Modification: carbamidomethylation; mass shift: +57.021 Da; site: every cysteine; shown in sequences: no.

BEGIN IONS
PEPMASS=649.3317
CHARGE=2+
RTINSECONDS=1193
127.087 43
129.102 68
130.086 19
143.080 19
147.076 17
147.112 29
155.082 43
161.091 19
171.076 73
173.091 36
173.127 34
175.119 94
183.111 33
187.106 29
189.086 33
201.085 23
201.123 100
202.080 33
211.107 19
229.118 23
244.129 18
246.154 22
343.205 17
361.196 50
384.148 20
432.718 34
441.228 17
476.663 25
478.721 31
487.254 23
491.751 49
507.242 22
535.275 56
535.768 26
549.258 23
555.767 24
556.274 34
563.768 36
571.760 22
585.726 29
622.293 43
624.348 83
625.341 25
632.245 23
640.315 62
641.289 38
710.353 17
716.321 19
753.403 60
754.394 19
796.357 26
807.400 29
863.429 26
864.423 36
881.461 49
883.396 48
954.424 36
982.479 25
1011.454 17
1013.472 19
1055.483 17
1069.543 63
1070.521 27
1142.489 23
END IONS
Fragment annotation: y1 = 175.119 | y2 = 246.154 | y6 = 624.348 | y7 = 753.403 | y8 = 881.461 | y8^2 = 441.228 | y9^2 = 491.751 | y10 = 1069.543 | y10^2 = 535.275 | b2 = 229.118 | y8-NH3 = 864.423 | y8-NH3^2 = 432.718 | b2-H2O = 211.107 | a2 = 201.123 | precursor-H2O^2 = 640.315
Matches:
- EVSTQEGHALAR (high, 99%)
Mods: none | Calculated mass: 1296.6422 Da | Precursor error: +5.1 ppm | Intensity explained: 35% | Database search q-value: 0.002 | Neutral mass: 1296.649 Da | Order taken from the database: E1-V2, G7-L10

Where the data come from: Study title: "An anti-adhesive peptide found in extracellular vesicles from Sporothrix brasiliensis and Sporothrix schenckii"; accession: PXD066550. Organism of origin: Sporothrix sp. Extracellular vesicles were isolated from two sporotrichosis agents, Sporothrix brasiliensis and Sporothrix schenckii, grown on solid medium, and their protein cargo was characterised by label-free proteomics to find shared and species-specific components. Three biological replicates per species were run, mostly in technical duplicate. The sample was digested using trypsin. These are HCD spectra acquired on Orbitrap Exploris 480.